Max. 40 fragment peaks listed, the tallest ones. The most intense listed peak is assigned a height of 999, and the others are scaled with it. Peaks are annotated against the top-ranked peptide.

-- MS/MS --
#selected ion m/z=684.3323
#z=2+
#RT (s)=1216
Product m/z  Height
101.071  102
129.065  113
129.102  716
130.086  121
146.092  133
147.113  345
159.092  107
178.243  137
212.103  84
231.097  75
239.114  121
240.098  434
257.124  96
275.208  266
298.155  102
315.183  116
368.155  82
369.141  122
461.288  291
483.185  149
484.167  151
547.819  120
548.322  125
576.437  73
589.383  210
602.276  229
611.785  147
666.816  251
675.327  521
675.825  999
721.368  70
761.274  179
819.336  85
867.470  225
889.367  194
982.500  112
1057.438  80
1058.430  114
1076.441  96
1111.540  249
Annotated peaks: precursor-NH3 2+ = 675.825, y1-H2O = 129.102, precursor-H2O 2+ = 675.327, b2-NH3 = 240.098, y1 = 147.113, y3 = 461.288, y2 = 275.208, y8 = 1111.540, b9-H2O 2+ = 602.276, y6 = 867.470, y4 = 589.383, b7-H2O = 889.367, b6-H2O = 761.274, b4-NH3 = 484.167, b4-H2O = 483.185, y9-NH3 2+ = 611.785, b3-NH3 = 369.141, y1-NH3 = 130.086, b2-H2O = 239.114, KW internal = 315.183, y7 = 982.500, imm W = 159.092, a1 = 101.071, b2 = 257.124, b8-NH3 = 1076.441, b3-H2O = 368.155
Rank 1: QQEDYDKWKK 99%
Explained intensity: 80%
Bonds covered: 7 of 9
Order taken from the database: Y5-D6

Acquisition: The material is from Prevotella intermedia ATCC 25611 = DSM 20706. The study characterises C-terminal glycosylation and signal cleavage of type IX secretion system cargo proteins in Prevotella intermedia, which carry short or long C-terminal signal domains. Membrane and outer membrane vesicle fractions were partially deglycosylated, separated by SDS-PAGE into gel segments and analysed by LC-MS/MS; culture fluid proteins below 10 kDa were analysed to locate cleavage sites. Sample details: strain: ATCC 25611; medium: brain-heart infusion and tryptic soy broth with hemin, vitamin K and cysteine; time: 24 h growth. Proteins were digested with trypsin. The measurements were made on Orbitrap Fusion Lumos.